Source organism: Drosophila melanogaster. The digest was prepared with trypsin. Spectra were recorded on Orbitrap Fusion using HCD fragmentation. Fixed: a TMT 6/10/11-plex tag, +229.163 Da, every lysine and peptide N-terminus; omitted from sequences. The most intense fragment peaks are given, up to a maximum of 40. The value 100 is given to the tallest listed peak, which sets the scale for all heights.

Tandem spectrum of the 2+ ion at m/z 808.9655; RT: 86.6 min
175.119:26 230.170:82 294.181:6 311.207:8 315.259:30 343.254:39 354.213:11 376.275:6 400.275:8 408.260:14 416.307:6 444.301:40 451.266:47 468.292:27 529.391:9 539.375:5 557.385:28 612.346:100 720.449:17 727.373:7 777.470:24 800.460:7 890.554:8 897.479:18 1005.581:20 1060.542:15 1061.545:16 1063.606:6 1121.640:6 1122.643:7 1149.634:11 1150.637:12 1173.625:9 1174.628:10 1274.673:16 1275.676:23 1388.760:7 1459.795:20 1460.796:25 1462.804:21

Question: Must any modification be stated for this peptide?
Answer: None to report.

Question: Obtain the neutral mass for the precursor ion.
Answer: First m/z − 1.00728, then × 2: 1615.916 Da.

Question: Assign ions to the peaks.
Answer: y1 +R 175.119, y4 +PPV 468.292, y6 +GS 612.346, y7 +D 727.373, y9 +GI 897.479, y10 +Y 1060.542, y11 +L 1173.625, y12 +T 1274.673, b1 +L 343.254, b2 +T 444.301, b3 +L 557.385, b4 +Y 720.449, b5 +G 777.470, b6 +I 890.554, b7 +D 1005.581, b9 +GS 1149.634, y3-NH3 354.213, y4-NH3 451.266, b3-H2O 539.375, a1 315.259, a2 416.307, a3 529.391, a9 1121.640, int. PPV 294.181, whole tag 230.170, y10 13C 1061.545, a9 13C 1122.643, b9 13C 1150.637, y11 13C 1174.628, y12 13C 1275.676

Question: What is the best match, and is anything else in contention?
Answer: LTLYGIDGSPPVR
Reliability: very high

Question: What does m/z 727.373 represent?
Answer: Identity of m/z 727.373: y7 - the last 7 residues (DGSPPVR), charge 1+.

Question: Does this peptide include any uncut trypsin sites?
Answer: Missed cleavages: none.

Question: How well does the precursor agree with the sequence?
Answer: The m/z should be 808.9641 in theory, so the error is +1.7 ppm.

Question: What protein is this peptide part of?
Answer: FI01423p (GstE3, A1ZB68), residues 4 to 16.